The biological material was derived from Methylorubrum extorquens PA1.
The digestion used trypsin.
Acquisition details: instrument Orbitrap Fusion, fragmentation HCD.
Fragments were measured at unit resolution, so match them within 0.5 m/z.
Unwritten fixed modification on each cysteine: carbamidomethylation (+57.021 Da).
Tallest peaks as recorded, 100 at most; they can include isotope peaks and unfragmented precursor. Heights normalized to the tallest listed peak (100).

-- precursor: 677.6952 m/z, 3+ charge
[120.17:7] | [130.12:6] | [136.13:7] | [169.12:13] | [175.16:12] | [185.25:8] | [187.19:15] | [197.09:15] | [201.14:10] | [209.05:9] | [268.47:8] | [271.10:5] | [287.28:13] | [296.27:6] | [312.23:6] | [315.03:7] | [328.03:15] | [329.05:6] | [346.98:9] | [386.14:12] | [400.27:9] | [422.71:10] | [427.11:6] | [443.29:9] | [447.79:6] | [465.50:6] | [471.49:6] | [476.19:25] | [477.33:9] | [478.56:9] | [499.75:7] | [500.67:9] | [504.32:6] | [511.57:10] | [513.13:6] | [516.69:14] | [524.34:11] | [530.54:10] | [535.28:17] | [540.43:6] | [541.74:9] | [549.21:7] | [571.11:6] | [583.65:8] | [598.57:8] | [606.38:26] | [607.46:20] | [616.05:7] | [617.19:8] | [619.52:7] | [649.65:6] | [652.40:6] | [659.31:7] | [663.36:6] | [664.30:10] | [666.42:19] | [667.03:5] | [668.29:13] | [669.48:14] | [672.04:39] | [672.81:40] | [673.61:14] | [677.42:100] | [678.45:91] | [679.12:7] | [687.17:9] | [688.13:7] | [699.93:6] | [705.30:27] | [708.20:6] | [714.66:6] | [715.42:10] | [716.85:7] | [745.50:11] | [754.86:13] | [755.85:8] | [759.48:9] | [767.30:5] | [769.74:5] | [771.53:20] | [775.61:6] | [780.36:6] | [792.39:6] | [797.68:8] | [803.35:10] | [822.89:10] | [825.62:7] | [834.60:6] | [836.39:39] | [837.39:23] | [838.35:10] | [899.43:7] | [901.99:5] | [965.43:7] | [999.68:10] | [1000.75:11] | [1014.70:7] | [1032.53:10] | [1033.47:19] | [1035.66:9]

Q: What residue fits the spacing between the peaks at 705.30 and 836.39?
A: Peak-to-peak difference 131.09; matches methionine (M), residue mass 131.04.

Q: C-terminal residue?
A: Arginine, written R.

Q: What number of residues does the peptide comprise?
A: It has 20 residues.

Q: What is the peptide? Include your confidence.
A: HAPGIPVVLDPVMVATSGDR, 99%

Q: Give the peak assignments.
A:
  175.16 y1
  535.28 y5
  606.38 y6
  705.30 y7
  836.39 y8
  1032.53 y10
  516.69 y10^2
  209.05 b2
  476.19 b5
  287.28 b6^2
  771.53 b8
  999.68 b10
  598.57 b12^2
  672.04 precursor-18^3
  477.33 b5 13C
  837.39 y8 13C

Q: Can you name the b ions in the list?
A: b2, b5, b6, b8, b10 and b12.